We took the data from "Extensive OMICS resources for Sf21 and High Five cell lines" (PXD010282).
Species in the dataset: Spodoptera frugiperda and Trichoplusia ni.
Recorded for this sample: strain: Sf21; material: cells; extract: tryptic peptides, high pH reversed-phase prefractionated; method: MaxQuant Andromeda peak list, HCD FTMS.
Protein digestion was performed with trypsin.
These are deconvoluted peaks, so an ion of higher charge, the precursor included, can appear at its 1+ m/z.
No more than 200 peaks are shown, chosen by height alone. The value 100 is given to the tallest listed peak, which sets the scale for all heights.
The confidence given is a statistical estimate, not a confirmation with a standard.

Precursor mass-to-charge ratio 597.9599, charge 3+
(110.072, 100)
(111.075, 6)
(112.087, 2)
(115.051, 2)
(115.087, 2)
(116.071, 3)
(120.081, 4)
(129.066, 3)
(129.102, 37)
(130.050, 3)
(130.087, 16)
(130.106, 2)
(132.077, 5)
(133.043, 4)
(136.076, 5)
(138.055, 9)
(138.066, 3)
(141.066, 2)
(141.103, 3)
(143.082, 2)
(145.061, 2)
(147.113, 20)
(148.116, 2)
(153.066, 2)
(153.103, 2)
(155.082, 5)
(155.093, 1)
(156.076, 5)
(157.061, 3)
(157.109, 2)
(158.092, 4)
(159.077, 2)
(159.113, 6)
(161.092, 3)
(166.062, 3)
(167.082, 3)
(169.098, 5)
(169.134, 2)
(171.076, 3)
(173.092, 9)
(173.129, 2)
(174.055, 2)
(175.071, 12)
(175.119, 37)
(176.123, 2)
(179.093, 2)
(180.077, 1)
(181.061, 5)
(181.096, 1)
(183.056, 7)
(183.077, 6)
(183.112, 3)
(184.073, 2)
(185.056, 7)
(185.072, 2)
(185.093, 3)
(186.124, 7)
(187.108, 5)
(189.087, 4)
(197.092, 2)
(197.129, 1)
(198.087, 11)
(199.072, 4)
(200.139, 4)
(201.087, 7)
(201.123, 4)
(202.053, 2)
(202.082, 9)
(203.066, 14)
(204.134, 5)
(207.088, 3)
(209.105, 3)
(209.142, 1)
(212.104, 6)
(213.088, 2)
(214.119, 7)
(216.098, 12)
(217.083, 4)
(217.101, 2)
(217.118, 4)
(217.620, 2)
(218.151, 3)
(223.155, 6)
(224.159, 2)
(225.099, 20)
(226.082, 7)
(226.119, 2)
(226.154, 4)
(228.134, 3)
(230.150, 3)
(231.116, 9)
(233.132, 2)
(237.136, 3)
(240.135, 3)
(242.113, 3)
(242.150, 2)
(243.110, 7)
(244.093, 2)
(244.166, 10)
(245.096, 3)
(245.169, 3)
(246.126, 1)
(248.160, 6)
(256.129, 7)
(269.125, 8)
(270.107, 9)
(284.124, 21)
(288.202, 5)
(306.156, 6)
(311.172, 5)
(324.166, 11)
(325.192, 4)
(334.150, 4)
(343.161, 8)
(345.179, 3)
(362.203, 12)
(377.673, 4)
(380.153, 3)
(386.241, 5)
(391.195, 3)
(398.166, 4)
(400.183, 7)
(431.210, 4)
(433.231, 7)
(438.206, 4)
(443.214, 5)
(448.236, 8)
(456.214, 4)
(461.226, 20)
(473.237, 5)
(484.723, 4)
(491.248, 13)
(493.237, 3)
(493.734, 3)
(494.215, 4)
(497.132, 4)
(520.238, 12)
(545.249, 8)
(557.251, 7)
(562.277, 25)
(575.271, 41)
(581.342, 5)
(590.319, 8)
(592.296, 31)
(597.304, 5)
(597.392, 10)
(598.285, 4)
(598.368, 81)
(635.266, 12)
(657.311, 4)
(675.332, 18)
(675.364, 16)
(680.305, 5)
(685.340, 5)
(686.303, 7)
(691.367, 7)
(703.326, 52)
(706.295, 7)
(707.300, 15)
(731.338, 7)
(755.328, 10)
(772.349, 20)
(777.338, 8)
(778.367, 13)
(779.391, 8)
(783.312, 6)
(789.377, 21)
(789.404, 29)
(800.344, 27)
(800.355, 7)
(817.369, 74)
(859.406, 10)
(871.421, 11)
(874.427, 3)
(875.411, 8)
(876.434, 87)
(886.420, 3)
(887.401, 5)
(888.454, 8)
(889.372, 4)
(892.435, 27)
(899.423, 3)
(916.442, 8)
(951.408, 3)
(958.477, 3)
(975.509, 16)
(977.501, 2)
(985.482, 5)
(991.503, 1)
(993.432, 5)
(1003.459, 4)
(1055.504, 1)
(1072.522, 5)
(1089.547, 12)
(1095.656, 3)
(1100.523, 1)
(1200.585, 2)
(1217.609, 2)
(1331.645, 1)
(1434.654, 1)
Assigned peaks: 175.119 (y1 +R), 288.202 (y2 +I), 448.236 (y3 +C(+57.02)), 562.277 (y4 +N), 675.364 (y5 +L), 789.404 (y6 +N), 876.434 (y7 +S), 975.509 (y8 +V), 1089.547 (y9 +N), 1217.609 (y10 +Q), 1331.645 (y11 +N), 225.099 (b2 +HS), 324.166 (b3 +V), 461.226 (b4 +H), 231.116 (b4^2), 575.271 (b5 +N), 703.326 (b6 +Q), 817.369 (b7 +N), 916.442 (b8 +V), 1003.459 (b9 +S), 157.109 (y1-H2O), 158.092 (y1-NH3), 431.210 (y3-NH3), 545.249 (y4-NH3), 859.406 (y7-NH3), 958.477 (y8-NH3), 1072.522 (y9-NH3), 1200.585 (y10-NH3), 207.088 (b2-H2O), 306.156 (b3-H2O), 443.214 (b4-H2O), 557.251 (b5-H2O), 686.303 (b6-NH3), 343.161 (b6-H2O^2), 800.344 (b7-NH3), 400.183 (b7-H2O^2), 899.423 (b8-NH3), 493.237 (b9-H2O^2), 433.231 (a4), 675.332 (a6), 789.377 (a7), 159.113 (internal SV-CO), 169.098 (internal SV-H2O), 184.073 (internal SN-H2O), 186.124 (internal NV-CO), 187.108 (internal SV), 200.139 (internal NL-CO), 202.082 (internal SN), 209.142 (internal VH-CO), 214.119 (internal NV), 228.134 (internal NL), 237.136 (internal VH), 243.110 (internal NQ), 110.072 (imm(H)), 112.087 (imm(R-NH3)), 133.043 (imm(C(cam))), 111.075 (imm(H) isotope), 176.123 (y1 isotope), 493.734 (b9-H2O^2 isotope)
Putative peptide: HSVHNQNVSNLNC(+57.02)IR
Confidence: very high
PTMs: carbamidomethylation on C13
Elemental formula: C72H118N28O24S
Calculated mass: 1790.8594 Da
Error: -0.9 ppm
Matched intensity: 48%
Backbone bonds with an ion: 13 of 14
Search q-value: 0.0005
Measured neutral mass: 1790.858 Da